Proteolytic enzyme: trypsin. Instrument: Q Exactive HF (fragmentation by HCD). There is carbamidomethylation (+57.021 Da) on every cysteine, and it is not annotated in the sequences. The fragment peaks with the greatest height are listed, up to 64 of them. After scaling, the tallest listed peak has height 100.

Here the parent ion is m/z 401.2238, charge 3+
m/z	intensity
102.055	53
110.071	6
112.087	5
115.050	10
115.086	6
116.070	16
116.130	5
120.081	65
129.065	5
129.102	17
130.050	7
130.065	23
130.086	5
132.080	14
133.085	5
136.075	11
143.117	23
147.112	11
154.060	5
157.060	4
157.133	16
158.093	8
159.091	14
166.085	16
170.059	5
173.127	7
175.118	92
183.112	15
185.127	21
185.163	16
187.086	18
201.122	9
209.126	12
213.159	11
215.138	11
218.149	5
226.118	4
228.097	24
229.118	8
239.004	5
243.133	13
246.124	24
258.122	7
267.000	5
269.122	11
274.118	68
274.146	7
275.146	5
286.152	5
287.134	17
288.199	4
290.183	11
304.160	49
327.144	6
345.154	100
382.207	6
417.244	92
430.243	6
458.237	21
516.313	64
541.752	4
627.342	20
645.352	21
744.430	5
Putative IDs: {"SWALVEVLER": 0.99}
Modified residues: none | Chemical formula: C55H88N14O16 | Monoisotopic mass: 1200.6503 Da | Precursor mass error: -0.6 ppm | Explained intensity: 67% | Backbone bonds with an ion: 8 of 9 | Measured neutral mass: 1200.650 Da
What each peak is:
102.055	Imm-E
112.087	Imm-R-NH3
157.133	int. AL-CO
158.093	y1-NH3
159.091	Imm-W
175.118	y1
185.127	int. AL
185.163	int. LV-CO
201.122	int. VE-CO
209.126	y3^2+
213.159	int. LV
215.138	int. LE-CO
229.118	int. VE
243.133	int. LE
246.124	a2
258.122	int. WA
274.118	b2
286.152	y2-H2O
287.134	y2-NH3
304.160	y2
327.144	b3-H2O
345.154	b3
417.244	y3
430.243	a4
458.237	b4
516.313	y4
627.342	y5-H2O
645.352	y5